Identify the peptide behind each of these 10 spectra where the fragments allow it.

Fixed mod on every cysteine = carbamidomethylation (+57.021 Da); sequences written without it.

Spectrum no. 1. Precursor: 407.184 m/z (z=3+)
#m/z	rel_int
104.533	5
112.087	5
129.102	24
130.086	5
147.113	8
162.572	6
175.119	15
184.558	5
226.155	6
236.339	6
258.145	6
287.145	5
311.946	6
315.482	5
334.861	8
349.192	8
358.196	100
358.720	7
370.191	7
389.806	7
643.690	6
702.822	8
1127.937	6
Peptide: none found
Neutral mass: 1218.530 Da

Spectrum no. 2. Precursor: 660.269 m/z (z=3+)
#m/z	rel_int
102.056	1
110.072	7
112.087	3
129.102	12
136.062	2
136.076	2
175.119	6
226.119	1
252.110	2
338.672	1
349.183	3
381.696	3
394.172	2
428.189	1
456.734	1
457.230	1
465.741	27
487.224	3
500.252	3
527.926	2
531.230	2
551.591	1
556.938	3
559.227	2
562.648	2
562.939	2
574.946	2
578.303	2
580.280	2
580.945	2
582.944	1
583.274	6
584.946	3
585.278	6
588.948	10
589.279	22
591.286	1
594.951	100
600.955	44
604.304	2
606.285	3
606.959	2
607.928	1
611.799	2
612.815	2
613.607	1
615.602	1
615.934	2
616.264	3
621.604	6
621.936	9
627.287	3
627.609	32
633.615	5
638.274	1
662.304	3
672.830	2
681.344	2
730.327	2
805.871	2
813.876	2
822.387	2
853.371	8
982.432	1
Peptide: GGSGYHS(ph)RS(ph)PARQESSR (very likely, 90%)
Chemical formula: C72H117N29O33P2
Matched intensity: 26%
Cleavages seen: 7 of 16
Protein match: Serine/arginine repetitive matrix protein 2 (SRRM2, Q9UQ35)
Position in protein: 1816-1832
Neutral mass: 1977.785 Da
What each peak is: 175.119 y1, 349.183 y3, 606.285 y5, 381.696 y6^2, 465.741 y8^2, 627.287 y10^2, 559.227 b6, 456.734 y8-H2O^2, 457.230 y8-NH3^2, 500.252 y9-H3PO4^2, 578.303 y10-H3PO4^2, 730.327 y12-H3PO4^2, 638.274 b12-H3PO4^2, 531.230 a6, 627.609 precursor-H3PO4^3, 102.056 immonium E, 110.072 immonium H, 112.087 immonium R-NH3, 136.076 immonium Y

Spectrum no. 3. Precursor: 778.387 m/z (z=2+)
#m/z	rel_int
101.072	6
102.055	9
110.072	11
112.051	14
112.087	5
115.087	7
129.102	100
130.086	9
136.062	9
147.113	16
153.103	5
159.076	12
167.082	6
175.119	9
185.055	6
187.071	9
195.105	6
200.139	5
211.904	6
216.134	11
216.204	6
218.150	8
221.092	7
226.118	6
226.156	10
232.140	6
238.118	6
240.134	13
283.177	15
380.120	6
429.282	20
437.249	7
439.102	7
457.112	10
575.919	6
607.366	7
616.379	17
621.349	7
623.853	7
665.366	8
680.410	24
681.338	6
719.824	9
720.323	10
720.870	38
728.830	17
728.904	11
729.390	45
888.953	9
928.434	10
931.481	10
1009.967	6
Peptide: unassigned
Neutral mass: 1554.759 Da

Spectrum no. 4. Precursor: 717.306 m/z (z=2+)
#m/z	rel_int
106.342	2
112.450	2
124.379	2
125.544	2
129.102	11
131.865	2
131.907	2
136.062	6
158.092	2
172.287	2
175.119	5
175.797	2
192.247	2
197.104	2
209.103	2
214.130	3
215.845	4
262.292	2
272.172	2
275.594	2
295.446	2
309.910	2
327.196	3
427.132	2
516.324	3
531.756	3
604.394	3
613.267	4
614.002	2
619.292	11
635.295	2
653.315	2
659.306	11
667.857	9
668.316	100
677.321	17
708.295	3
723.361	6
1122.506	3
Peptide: unknown
Neutral mass: 1432.597 Da

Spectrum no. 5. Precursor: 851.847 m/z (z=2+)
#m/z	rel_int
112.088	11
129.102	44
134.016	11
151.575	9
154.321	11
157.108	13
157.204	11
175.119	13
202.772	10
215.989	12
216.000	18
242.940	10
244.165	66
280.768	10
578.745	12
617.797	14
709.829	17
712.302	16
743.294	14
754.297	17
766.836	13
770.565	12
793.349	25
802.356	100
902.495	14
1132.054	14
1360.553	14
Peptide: no confident match
Neutral mass: 1701.679 Da

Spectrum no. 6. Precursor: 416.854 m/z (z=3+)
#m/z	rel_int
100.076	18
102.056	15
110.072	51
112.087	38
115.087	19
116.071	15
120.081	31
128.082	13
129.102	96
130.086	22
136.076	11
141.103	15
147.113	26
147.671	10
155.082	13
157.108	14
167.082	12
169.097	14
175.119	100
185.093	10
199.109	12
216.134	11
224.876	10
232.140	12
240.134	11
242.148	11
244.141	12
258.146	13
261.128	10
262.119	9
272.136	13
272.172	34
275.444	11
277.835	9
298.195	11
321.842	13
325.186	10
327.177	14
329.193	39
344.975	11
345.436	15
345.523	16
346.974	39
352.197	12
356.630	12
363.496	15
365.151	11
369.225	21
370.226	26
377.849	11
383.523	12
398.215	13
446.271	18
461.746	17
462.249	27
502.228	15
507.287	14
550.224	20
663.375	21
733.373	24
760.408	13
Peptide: unidentified
Neutral mass: 1247.540 Da

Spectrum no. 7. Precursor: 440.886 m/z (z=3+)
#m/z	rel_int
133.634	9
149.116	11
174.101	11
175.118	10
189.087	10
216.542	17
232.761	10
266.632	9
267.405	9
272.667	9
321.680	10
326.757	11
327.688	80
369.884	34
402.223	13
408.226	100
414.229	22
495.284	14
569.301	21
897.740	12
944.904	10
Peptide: unidentified
Neutral mass: 1319.636 Da

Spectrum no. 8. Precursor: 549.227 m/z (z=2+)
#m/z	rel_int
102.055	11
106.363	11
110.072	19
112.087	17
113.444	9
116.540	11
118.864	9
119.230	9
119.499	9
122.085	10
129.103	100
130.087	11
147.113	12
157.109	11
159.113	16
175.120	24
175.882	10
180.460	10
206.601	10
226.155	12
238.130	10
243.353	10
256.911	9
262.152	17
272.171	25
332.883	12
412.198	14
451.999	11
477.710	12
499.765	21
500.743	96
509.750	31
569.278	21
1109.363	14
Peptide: none found
Neutral mass: 1096.439 Da

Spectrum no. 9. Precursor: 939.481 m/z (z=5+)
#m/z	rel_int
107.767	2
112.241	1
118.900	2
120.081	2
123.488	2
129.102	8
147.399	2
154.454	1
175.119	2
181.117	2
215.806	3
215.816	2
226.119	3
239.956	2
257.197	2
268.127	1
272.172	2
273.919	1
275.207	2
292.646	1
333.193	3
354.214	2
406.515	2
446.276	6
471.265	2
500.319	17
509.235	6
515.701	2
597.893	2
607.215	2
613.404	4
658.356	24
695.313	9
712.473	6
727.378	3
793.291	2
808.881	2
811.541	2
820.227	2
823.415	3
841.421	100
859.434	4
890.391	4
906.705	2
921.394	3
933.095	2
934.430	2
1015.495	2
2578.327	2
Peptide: none found
Neutral mass: 4692.369 Da

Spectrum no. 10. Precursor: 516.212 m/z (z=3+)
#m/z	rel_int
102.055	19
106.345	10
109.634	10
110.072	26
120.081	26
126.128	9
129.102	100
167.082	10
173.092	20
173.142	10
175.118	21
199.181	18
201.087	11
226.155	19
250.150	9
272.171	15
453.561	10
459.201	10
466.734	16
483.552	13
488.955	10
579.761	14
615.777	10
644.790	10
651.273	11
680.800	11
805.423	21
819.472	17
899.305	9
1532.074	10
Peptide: no peptide assigned
Neutral mass: 1545.614 Da

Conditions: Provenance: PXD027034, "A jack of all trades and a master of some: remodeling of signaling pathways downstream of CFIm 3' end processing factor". Derived from Homo sapiens. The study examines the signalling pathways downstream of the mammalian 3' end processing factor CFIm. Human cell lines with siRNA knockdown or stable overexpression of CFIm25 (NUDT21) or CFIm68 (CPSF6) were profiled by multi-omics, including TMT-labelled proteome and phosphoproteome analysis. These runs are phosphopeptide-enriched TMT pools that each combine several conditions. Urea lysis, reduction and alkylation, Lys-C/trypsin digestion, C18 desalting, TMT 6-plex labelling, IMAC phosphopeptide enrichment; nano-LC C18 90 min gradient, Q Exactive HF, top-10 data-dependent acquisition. Instrument | Q Exactive HF.